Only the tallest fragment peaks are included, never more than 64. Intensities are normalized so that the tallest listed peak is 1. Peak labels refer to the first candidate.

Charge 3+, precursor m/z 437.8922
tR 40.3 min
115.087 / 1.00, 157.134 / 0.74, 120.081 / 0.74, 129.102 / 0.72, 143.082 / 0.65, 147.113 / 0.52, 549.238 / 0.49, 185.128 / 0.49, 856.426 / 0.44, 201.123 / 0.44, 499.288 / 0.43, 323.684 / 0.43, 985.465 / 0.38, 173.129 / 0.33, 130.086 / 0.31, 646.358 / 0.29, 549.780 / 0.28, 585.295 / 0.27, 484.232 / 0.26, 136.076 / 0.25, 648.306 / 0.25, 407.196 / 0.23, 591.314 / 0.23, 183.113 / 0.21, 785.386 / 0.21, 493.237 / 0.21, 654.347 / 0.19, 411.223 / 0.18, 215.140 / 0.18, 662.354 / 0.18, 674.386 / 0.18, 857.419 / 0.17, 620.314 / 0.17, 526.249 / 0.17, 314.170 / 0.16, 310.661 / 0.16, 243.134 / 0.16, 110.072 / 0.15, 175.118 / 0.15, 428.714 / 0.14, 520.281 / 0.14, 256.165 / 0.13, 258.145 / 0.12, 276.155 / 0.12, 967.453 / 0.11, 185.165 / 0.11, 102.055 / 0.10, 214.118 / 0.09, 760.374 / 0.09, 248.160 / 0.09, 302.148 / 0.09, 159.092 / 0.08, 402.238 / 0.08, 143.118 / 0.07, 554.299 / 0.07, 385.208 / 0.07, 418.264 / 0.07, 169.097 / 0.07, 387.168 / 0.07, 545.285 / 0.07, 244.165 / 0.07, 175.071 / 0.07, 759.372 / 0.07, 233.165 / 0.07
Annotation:
- y_1 +K, 147.113
- y_2 +T, 248.160
- y_3 +Y, 411.223
- y_4 +D, 526.249
- y_5 +K, 654.347
- y_6 +M, 785.386
- y_7 +A, 856.426
- y_7^2, 428.714
- y_8 +E, 985.465
- y_8^2, 493.237
- y_9^2 +L, 549.780
- y_10^2 +A, 585.295
- b_2 +AA, 143.082
- b_3 +A, 214.118
- y_1-18, 129.102
- y_1-17, 130.086
- y_8-18, 967.453
- y_8-18^2, 484.232
- a_2, 115.087
- internal-AAL, 256.165
- internal-ALE, 314.170
- internal-AALE, 385.208
- imm(E), 102.055
- imm(Y), 136.076
Best candidate: AAALEAMKDYTK (99%)
Chemical formula: C57H94N14O19S
Mass error: +0.6 ppm
Bonds covered: 10 of 11
Protein match: Stress-induced-phosphoprotein 1 (Stip1, Q60864)
Organism: Mus musculus

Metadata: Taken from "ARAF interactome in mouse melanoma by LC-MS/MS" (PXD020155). Sampled organism(s): Mus musculus. The sample: strain: NRAS-mutated mouse melanoma cells; material: cultured melanoma cells; medium: HAM F-12 with 10% fetal bovine serum; extract: anti-ARAF immunoprecipitation, on-bead tryptic digest. Peptides were generated by digestion with trypsin. The fragmentation method was HCD, and the measurements were made on Q Exactive HF-X.